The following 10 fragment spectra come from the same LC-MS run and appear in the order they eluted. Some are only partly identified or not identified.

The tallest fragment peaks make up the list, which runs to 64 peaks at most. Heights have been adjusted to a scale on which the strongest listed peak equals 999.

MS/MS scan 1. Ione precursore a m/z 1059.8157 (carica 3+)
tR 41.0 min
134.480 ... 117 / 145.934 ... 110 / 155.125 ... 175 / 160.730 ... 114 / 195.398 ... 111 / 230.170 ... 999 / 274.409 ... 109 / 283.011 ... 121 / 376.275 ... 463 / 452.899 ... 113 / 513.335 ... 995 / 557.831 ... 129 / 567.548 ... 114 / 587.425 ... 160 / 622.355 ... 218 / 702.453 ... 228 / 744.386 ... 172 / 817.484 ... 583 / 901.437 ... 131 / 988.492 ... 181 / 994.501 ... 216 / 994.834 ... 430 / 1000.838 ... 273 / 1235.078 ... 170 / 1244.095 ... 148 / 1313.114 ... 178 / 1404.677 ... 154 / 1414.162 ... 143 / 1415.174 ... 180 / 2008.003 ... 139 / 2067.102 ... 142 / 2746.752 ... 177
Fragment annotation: y1 +K[TMT6plex] (376.275); y2 +H (513.335); y5++ +K[TMT6plex]ED (557.831); y6++ +E (622.355); y8++ +ED (744.386); b1 +[TMT6plex]-K[TMT6plex] (587.425); b2 +D (702.453); b3 +D (817.484); tag ion (230.170)
Possible sequences:
1) [TMT6plex]-K[TMT6plex]DDSHS[Phospho]AEDS[Phospho]EDEK[TMT6plex]EDHK[TMT6plex] (confidence 40%)
2) [TMT6plex]-K[TMT6plex]DDS[Phospho]HSAEDS[Phospho]EDEK[TMT6plex]EDHK[TMT6plex] (confidence 30%)
3) [TMT6plex]-K[TMT6plex]DDS[Phospho]HS[Phospho]AEDSEDEK[TMT6plex]EDHK[TMT6plex] (confidence 20%)
Neutral mass: 3176.425 Da

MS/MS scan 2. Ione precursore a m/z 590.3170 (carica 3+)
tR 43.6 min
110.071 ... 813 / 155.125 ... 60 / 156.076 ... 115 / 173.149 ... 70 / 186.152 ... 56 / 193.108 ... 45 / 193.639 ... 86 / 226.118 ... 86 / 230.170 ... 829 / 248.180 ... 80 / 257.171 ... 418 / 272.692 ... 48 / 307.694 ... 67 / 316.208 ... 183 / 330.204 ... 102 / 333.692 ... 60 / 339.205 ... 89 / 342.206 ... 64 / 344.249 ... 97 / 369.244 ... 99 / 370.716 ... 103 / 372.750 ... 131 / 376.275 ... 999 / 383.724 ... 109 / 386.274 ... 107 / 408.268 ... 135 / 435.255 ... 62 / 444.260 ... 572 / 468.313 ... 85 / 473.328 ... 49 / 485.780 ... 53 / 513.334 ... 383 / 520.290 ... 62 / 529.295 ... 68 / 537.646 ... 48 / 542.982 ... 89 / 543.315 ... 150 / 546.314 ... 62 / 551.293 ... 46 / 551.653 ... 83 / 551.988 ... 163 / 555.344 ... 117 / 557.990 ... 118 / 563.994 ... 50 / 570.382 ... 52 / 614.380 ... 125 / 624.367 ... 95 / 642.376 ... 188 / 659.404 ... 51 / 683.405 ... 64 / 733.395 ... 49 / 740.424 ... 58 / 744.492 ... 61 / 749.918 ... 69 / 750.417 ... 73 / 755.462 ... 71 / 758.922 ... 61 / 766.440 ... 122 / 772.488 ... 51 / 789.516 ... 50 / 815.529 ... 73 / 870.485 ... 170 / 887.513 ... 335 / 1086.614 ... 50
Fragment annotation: y1 +K[TMT6plex] (376.275); y2 +H (513.334); y2++ (257.171); y3 +T (614.380); y3++ (307.694); b1 +[TMT6plex]-R (386.274); b1++ (193.639); b4 +VSS (659.404); b4++ (330.204); b5 +L (772.488); b6 +D (887.513); b6++ (444.260); y4-H3PO4 (683.405); y4-H3PO4++ (342.206); b2-NH3 (468.313); b3-NH3 (555.344); b4-NH3 (642.376); b5-NH3 (755.462); b6-NH3 (870.485); b6-H2O++ (435.255); b7-H2O++ (485.780); b8-H3PO4++ (529.295); a5 (744.492); imm H (110.071); tag ion (230.170)
Possible sequences:
1) [TMT6plex]-RVSSLDTS[Phospho]THK[TMT6plex] (confidence 75%)
2) [TMT6plex]-RVSSLDT[Phospho]STHK[TMT6plex] (confidence 25%)
Neutral mass: 1767.929 Da

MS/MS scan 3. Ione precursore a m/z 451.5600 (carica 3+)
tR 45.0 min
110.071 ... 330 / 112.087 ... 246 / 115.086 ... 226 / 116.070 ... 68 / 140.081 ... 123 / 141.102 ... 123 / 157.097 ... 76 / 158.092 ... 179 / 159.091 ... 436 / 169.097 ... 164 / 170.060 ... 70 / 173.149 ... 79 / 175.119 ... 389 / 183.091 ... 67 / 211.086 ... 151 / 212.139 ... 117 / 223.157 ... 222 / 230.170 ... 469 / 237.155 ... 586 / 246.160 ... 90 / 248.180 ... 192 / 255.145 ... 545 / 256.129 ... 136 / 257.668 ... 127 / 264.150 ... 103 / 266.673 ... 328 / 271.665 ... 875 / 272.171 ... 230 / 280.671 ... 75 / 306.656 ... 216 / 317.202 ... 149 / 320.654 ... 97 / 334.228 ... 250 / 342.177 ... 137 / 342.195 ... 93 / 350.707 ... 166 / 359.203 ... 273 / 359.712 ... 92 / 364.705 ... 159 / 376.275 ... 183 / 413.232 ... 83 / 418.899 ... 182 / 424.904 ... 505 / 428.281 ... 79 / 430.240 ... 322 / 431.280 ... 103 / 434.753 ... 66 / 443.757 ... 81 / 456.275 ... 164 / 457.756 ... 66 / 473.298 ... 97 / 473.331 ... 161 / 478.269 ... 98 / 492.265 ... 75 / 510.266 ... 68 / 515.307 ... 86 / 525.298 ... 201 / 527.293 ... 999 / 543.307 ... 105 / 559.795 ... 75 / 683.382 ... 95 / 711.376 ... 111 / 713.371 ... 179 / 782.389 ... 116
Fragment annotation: y1 +R (175.119); y2 +P (272.171); y3 +S (359.203); y4 +A (430.240); y5 +P (527.293); y5++ (264.150); y6 +W (713.371); b1 +[TMT6plex]-S (317.202); b2 +R (473.298); b2++ (237.155); b3++ +S[Phospho] (320.654); y1-NH3 (158.092); y2-NH3 (255.145); y3-NH3 (342.177); y5-NH3 (510.266); y7-H3PO4 (782.389); b2-NH3 (456.275); b3-H3PO4++ (271.665); b4-H3PO4++ (364.705); b5-H3PO4++ (413.232); b7-H3PO4++ (492.265); precursor-H3PO4+++ (418.899); int(PA-CO) (141.102); int(PA) (169.097); int(PAS) (256.129); imm R-NH3 (112.087); imm W (159.091); tag ion (230.170)
Possible sequences:
1) [TMT6plex]-SRS[Phospho]WPASPR (confidence 99%)
Modified residues: a TMT 6/10/11-plex tag on the N-terminus and phosphorylation on S3
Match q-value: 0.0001
Neutral mass: 1351.658 Da
Residues whose order the peaks leave open: none

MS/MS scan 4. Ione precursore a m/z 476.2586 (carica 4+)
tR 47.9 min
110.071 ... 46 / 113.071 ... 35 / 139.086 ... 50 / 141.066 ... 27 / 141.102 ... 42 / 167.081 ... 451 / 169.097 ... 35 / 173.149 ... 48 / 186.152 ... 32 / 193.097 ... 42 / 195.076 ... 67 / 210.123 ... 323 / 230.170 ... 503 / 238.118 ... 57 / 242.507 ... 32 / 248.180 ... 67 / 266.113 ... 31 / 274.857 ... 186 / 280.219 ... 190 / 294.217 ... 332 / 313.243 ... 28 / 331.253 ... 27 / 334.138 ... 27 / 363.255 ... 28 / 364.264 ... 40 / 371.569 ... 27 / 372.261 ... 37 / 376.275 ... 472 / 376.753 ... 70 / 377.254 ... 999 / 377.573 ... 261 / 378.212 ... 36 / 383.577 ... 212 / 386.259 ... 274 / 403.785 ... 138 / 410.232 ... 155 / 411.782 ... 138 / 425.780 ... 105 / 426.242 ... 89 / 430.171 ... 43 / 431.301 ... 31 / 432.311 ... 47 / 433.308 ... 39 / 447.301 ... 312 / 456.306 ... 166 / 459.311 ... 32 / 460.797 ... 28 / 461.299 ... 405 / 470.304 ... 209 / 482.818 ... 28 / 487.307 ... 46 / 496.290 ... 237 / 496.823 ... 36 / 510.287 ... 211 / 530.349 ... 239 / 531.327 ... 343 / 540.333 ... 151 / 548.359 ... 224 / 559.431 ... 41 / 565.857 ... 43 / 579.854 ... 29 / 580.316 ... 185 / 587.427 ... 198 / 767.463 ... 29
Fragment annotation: y1 +K[TMT6plex] (376.275); y3 +AT (548.359); b1 +[TMT6plex]-K[TMT6plex] (587.427); b1++ (294.217); b3++ +PS[Phospho] (426.242); b5++ +PA (510.287); y2-H2O (459.311); y3-H2O (530.349); b3-H3PO4++ (377.254); b4-H3PO4++ (425.780); b5-H3PO4++ (461.299); b7-H3PO4++ (580.316); a1 (559.431); int(PA-CO) (141.102); int(PA) (169.097); tag ion (230.170)
Possible sequences:
1) [TMT6plex]-K[TMT6plex]PS[Phospho]PAAS[Phospho]PATK[TMT6plex] (confidence 95%)
Modified residues: a TMT 6/10/11-plex tag on the N-terminus, a TMT 6/10/11-plex tag on K1, phosphorylation on S3, phosphorylation on S7 and a TMT 6/10/11-plex tag on K11
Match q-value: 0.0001
Neutral mass: 1901.005 Da
Residues whose order the peaks leave open: P2-S3, P4-A5, A6-P8, A9-T10

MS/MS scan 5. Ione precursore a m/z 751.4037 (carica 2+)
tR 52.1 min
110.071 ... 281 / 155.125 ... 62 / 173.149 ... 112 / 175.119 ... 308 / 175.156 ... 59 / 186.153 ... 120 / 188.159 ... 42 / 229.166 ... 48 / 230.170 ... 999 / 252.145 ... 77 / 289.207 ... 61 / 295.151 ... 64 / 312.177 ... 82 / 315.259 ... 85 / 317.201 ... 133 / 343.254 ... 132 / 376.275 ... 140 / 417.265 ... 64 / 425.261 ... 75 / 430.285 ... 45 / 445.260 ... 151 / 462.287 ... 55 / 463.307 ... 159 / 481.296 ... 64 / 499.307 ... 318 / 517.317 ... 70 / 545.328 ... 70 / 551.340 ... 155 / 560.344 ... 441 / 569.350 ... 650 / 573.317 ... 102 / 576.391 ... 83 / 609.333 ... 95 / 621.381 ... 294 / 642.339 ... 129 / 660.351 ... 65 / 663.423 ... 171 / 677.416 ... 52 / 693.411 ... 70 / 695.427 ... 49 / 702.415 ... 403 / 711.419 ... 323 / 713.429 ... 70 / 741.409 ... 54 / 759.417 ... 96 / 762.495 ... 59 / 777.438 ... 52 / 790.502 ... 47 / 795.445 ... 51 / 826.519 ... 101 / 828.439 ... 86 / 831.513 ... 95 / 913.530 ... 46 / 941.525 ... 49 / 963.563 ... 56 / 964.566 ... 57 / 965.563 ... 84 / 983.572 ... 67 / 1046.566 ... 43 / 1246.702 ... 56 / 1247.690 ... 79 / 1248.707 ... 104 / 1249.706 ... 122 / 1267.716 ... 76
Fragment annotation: y1 +K[TMT6plex] (376.275); y2 +S (463.307); y3 +L (576.391); y4 +S (663.423); y5 +V (762.495); b1 +[TMT6plex]-S (317.201); b2 +Q (445.260); b3 +Q (573.317); y6-H3PO4 (831.513); b4-H3PO4 (642.339); b5-H3PO4 (741.409); b6-H3PO4 (828.439); b7-H3PO4 (941.525); a1 (289.207); a2 (417.265); a3 (545.328); precursor-H3PO4++ (702.415); tag ion (230.170)
Possible sequences:
1) [TMT6plex]-SQQS[Phospho]VSLSK[TMT6plex] (confidence 85%)
2) [TMT6plex]-SQQSVS[Phospho]LSK[TMT6plex] (confidence 15%)
Modified residues: a TMT 6/10/11-plex tag on the N-terminus, phosphorylation on S4 and a TMT 6/10/11-plex tag on K9
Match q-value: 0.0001
Neutral mass: 1500.793 Da
Residues whose order the peaks leave open: none

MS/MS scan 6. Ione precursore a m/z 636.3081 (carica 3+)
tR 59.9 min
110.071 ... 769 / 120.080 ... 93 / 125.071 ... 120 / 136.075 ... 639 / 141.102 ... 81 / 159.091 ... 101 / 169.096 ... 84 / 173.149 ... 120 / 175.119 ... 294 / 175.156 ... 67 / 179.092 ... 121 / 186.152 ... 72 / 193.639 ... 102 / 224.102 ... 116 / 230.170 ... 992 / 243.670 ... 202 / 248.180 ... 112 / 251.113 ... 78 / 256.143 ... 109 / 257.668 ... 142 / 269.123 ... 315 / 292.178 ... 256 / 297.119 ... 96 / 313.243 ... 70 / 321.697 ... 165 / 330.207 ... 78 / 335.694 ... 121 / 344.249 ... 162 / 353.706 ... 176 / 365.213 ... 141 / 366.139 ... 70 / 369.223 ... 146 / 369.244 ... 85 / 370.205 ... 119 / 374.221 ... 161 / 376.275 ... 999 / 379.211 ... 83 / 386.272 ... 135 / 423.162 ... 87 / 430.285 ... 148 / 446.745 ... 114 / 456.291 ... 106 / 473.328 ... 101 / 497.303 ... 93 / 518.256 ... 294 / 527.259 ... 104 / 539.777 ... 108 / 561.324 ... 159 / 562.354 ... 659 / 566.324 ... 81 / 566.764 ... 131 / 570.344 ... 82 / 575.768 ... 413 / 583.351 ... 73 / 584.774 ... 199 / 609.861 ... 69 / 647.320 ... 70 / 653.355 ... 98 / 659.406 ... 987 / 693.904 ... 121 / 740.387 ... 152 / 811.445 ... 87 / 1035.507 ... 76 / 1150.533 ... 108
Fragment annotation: y1 +K[TMT6plex] (376.275); y2 +W (562.354); y3 +P (659.406); y3++ (330.207); b1 +[TMT6plex]-R (386.272); b1++ (193.639); b2++ +Q (257.668); y3-NH3++ (321.697); b2-NH3 (497.303); b3-H3PO4 (583.351); b3-H3PO4++ (292.178); b4-H3PO4++ (335.694); b5-H3PO4++ (379.211); b7-H3PO4 (1035.507); b7-H3PO4++ (518.256); b8-H3PO4 (1150.533); b8-H3PO4++ (575.768); imm Y (136.075); imm W (159.091); tag ion (230.170)
Possible sequences:
1) [TMT6plex]-RQS[Phospho]SSYDDPWK[TMT6plex] (confidence 95%)
2) [TMT6plex]-RQSS[Phospho]SYDDPWK[TMT6plex] (confidence 5%)
Modified residues: a TMT 6/10/11-plex tag on the N-terminus, phosphorylation on S3 and a TMT 6/10/11-plex tag on K11
Neutral mass: 1905.902 Da
Residues whose order the peaks leave open: S3-D8

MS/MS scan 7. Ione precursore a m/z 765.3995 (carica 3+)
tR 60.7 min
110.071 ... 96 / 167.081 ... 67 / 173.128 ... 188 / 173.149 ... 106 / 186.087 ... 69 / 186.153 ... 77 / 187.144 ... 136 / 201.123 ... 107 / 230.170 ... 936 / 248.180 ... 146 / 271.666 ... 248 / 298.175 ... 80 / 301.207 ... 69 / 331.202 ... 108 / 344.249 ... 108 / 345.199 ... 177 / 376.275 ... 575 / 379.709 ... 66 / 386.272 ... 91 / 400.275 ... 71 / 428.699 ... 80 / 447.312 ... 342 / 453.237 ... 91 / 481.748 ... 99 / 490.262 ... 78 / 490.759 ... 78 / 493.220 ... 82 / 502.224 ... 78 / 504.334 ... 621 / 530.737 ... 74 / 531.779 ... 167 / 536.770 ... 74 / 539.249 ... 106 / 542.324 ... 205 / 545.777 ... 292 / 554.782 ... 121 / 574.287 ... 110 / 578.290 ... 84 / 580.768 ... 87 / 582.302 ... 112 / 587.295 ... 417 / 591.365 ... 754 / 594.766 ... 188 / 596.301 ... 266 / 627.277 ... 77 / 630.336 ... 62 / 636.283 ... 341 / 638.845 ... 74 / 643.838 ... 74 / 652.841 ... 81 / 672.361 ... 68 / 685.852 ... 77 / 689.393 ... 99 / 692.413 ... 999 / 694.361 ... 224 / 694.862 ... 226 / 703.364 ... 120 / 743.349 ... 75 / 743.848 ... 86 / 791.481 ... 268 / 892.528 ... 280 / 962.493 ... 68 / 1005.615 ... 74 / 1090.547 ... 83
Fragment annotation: y1 +K[TMT6plex] (376.275); y2 +A (447.312); y3 +G (504.334); y4 +S (591.365); y5 +T (692.413); y6 +V (791.481); y7 +T (892.528); y8 +L (1005.615); b1 +[TMT6plex]-R (386.272); b6++ (502.224); b7++ +G (530.737); b8++ +Q (594.766); b3-H3PO4 (542.324); b3-H3PO4++ (271.666); b4-H3PO4 (689.393); b4-H3PO4++ (345.199); b5-H2O++ (428.699); b6-H3PO4++ (453.237); b6-H2O++ (493.220); b7-H3PO4 (962.493); b7-H3PO4++ (481.748); b8-H3PO4 (1090.547); b8-H3PO4++ (545.777); b9-H3PO4++ (596.301); b9-H2O++ (636.283); b10-H3PO4++ (652.841); b11-H3PO4++ (703.364); b11-H2O++ (743.349); b11-NH3++ (743.848); int(TV-CO) (173.128); int(GQ) (186.087); int(TV) (201.123); tag ion (230.170)
Possible sequences:
1) [TMT6plex]-RSS[Phospho]FSEGQTLTVTSGAK[TMT6plex] (confidence 65%)
2) [TMT6plex]-RS[Phospho]SFSEGQTLTVTSGAK[TMT6plex] (confidence 30%)
Neutral mass: 2293.177 Da

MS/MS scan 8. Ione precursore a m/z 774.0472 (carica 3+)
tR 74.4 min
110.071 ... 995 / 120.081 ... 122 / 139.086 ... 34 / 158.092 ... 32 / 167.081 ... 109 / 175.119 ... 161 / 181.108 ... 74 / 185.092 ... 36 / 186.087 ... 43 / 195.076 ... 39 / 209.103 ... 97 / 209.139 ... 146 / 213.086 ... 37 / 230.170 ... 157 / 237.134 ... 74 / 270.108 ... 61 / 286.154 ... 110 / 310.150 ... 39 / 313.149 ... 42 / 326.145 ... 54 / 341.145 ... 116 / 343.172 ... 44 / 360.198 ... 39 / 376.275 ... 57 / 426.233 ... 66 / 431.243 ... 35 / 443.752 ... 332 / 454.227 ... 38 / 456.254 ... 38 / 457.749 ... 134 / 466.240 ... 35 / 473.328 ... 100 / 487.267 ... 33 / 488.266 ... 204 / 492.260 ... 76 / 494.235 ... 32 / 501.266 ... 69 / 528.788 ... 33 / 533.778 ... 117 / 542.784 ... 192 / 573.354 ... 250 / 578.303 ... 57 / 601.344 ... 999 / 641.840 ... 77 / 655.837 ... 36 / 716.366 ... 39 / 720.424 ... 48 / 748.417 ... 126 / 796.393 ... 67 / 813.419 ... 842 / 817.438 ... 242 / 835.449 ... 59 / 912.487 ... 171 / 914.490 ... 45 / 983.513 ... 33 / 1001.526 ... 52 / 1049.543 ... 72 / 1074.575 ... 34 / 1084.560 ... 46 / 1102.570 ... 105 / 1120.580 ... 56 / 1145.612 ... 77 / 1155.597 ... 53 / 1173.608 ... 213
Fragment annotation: y1 +R (175.119); y3 +GQ (360.198); y7 (716.366); y8 +P (813.419); y9 +V (912.487); y10 +H (1049.543); y11 +A (1120.580); b3 +[TMT6plex]-GSG (431.243); b4 +G (488.266); b5 +L (601.344); b6 +F (748.417); y1-NH3 (158.092); y3-NH3 (343.172); y4-NH3 (456.254); y8-NH3 (796.393); b7-H3PO4 (817.438); b8-H3PO4 (914.490); b9-H3PO4 (1001.526); b10-H3PO4 (1102.570); b11-H3PO4 (1173.608); b12-H3PO4++ (655.837); a5 (573.354); a6 (720.424); int(PS-H2O) (167.081); int(AH-CO) (181.108); int(PS) (185.092); int(GQ) (186.087); int(AH) (209.103); int(HV-CO) (209.139); int(PD) (213.086); int(HV) (237.134); int(PDG) (270.108); int(TAH) (310.150); int(PDGA) (341.145); int(PDGAL) (454.227); int(PSTAH) (494.235); imm H (110.071); imm F (120.081); tag ion (230.170)
Possible sequences:
1) [TMT6plex]-GSGGLFS[Phospho]PSTAHVPDGALGQR (confidence 50%)
2) [TMT6plex]-GSGGLFSPS[Phospho]TAHVPDGALGQR (confidence 40%)
3) [TMT6plex]-GSGGLFSPST[Phospho]AHVPDGALGQR (confidence 5%)
Neutral mass: 2319.120 Da

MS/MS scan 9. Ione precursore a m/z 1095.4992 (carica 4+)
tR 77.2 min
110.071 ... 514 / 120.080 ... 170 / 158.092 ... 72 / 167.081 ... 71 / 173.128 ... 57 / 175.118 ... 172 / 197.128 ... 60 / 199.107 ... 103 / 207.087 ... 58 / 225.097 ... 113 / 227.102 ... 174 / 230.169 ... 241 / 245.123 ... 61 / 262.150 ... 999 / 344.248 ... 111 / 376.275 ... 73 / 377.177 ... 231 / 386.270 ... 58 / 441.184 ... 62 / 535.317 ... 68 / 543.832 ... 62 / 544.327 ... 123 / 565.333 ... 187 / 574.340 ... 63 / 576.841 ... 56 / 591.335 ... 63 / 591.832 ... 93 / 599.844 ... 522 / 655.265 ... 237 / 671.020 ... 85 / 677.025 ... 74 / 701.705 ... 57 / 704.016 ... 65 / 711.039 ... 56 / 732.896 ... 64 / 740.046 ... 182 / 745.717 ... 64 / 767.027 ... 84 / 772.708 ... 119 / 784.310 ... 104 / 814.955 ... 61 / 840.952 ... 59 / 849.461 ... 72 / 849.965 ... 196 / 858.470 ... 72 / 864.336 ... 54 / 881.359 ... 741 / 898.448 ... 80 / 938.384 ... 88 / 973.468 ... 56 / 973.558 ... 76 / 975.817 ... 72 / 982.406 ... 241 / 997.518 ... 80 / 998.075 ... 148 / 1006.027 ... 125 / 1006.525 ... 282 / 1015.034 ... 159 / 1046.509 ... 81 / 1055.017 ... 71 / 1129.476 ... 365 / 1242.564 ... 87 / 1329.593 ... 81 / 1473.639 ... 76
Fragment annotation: y1 +R (175.118); y2 +S (262.150); y3 +D (377.177); y5 +YD (655.265); y6 +E (784.310); y7 +P (881.359); y7++ (441.184); y8 +T (982.406); y9 +F (1129.476); y10 +I (1242.564); y11 +S (1329.593); y13 +GS (1473.639); b1 +[TMT6plex]-R (386.270); b7 (973.558); b8++ +R (565.333); y1-NH3 (158.092); y2-NH3 (245.123); y7-NH3 (864.336); b9-H3PO4++ (599.844); b13-H3PO4++ (814.955); b14-H3PO4++ (858.470); b14-H2O++ (898.448); b17-H3PO4++ (1015.034); b17-H2O++ (1055.017); int(PV) (197.128); int(PT) (199.107); int(HS-H2O) (207.087); int(HS) (225.097); int(PE) (227.102); imm H (110.071); imm F (120.080); tag ion (230.169)
Possible sequences:
1) [TMT6plex]-RTQGTSLRS[Phospho]PVSFSPTDHSLS[Phospho]TSSGSSIFTPEYDDSR (confidence 20%)
2) [TMT6plex]-RTQGTSLRS[Phospho]PVSFSPTDHS[Phospho]LSTSSGSSIFTPEYDDSR (confidence 20%)
3) [TMT6plex]-RTQGTSLRS[Phospho]PVSFS[Phospho]PTDHSLSTSSGSSIFTPEYDDSR (confidence 20%)
4) [TMT6plex]-RTQGTSLRS[Phospho]PVSFSPTDHSLST[Phospho]SSGSSIFTPEYDDSR (confidence 15%)
Neutral mass: 4377.968 Da

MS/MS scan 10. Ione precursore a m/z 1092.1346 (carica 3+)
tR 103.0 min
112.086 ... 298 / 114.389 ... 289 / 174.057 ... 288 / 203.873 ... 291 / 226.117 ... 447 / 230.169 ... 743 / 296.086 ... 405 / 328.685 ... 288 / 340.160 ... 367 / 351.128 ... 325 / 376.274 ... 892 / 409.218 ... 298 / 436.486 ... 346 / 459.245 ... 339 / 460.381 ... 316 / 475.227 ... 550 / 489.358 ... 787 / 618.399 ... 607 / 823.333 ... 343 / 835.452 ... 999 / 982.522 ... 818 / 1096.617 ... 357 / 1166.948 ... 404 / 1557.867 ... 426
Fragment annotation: y1 +K[TMT6plex] (376.274); y2 +L (489.358); y3 +E (618.399); y5 +GC[Carbamidomethyl] (835.452); y6 +F (982.522); b1 +[Acetyl]-M (174.057); int(PQ) (226.117); int(PQN) (340.160); imm R-NH3 (112.086); tag ion (230.169)
Possible sequences:
1) [Acetyl]-MEDSM[Oxidation]DMDMS[Phospho]PLRPQNYLFGC[Carbamidomethyl]ELK[TMT6plex] (confidence 45%)
2) [Acetyl]-MEDS[Phospho]M[Oxidation]DMDMSPLRPQNYLFGC[Carbamidomethyl]ELK[TMT6plex] (confidence 15%)
3) [Acetyl]-MEDS[Phospho]MDM[Oxidation]DMSPLRPQNYLFGC[Carbamidomethyl]ELK[TMT6plex] (confidence 10%)
4) [Acetyl]-MEDS[Phospho]MDMDM[Oxidation]SPLRPQNYLFGC[Carbamidomethyl]ELK[TMT6plex] (confidence 10%)
Neutral mass: 3273.382 Da

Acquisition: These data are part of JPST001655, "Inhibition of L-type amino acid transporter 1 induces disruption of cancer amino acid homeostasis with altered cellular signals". This one is from Homo sapiens. Experimental condition: material: biliary tract cancer cells; strain: KKU-100; time: 15 min; extract: Fe(III)-IMAC phosphopeptide enrichment. Protease: trypsin. Data were collected on Q Exactive.